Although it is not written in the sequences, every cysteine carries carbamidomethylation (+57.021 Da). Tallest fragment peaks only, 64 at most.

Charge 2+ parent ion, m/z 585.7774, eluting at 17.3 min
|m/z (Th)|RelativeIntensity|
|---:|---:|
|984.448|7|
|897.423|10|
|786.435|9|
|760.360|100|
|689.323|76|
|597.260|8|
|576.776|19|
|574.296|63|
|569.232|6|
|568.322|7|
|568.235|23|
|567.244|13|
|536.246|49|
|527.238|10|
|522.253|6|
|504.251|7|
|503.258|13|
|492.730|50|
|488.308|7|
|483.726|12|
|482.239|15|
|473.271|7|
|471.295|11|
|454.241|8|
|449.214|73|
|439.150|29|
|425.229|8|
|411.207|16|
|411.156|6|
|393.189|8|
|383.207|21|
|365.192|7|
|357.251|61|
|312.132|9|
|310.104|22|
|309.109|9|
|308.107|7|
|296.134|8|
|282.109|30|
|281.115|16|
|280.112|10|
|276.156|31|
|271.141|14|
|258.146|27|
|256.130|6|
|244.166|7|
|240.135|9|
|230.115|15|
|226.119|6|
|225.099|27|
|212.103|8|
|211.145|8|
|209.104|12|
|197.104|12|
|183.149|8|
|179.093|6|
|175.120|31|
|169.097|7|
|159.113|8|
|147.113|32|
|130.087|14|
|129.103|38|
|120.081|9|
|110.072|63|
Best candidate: VSSHAN[+0.9840]AAQER
How sure: secure
Theoretical neutral mass: 1169.5425 Da
Error: -1.9 ppm
Protein: Caveolae-associated protein 3 (CAVIN3, Q969G5)
Protein positions: 88-98
Organism: Homo sapiens
Precursor neutral mass: 1169.540 Da
Order not shown by the fragments: A8-E10
Peak annotations: y1 175.120; y4 503.258; y5 574.296; y6 689.323; y7 760.360; y8 897.423; y8 2+ 449.214; y9 984.448; y9 2+ 492.730; y10 2+ 536.246; b5 482.239; b6 597.260; y9-H2O 2+ 483.726; y10-H2O 2+ 527.238; b2-H2O 169.097; b3-H2O 256.130; b4-H2O 393.189; a2 159.113; a5 454.241; precursor-H2O 2+ 576.776; SH-CO internal 197.104; HA internal 209.104; SH internal 225.099; AAQ internal 271.141; SHA internal 296.134; SSH internal 312.132; H immonium 110.072

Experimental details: Taxonomy: Homo sapiens. Experimental condition: material: cells; extract: HLA class I bound peptides (immunoprecipitation); fraction: SCX fraction 1. These are HCD spectra.